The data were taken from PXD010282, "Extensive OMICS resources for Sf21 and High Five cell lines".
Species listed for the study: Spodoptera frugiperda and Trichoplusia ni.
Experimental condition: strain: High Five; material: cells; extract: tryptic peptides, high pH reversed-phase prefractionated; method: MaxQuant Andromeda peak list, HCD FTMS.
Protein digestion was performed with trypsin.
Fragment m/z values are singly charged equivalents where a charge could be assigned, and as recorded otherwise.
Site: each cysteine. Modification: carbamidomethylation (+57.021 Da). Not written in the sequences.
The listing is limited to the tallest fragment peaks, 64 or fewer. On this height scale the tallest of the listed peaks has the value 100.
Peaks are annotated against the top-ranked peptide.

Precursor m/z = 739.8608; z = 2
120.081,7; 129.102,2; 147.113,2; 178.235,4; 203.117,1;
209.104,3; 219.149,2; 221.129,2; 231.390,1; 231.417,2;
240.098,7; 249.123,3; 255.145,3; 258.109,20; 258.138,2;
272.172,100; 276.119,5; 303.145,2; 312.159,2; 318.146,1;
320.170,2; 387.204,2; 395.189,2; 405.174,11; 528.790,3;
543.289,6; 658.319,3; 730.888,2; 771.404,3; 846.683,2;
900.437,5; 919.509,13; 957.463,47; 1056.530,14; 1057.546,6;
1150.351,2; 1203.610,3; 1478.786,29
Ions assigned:
* 120.08 = F immonium
* 221.13 = int(TF-CO)
* 249.12 = int(TF)
* 255.15 = y2-NH3
* 258.11 = b3-H2O
* 272.17 = y2
* 276.12 = b3
* 387.20 = y3
* 405.17 = b4-H2O
* 543.29 = y5
* 658.32 = y6
* 771.40 = y7
* 900.44 = y8
* 957.46 = y9
* 1056.53 = y10
* 1203.61 = y11
Best match: SSTFVGEIN(deam)GVDPR
ID confidence: secure
PTMs: deamidation on N9
Formula: C63H99N17O24
Calculated monoisotopic mass: 1477.7049 Da
Precursor error: +1.5 ppm
Share of listed intensity explained: 72%
Backbone bonds with an ion: 9 of 13
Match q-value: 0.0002
Protein's organism: Trichoplusia ni
Precursor neutral mass: 1477.707 Da
Residues whose order the peaks leave open: S1-T3, G10-V11, P13-R14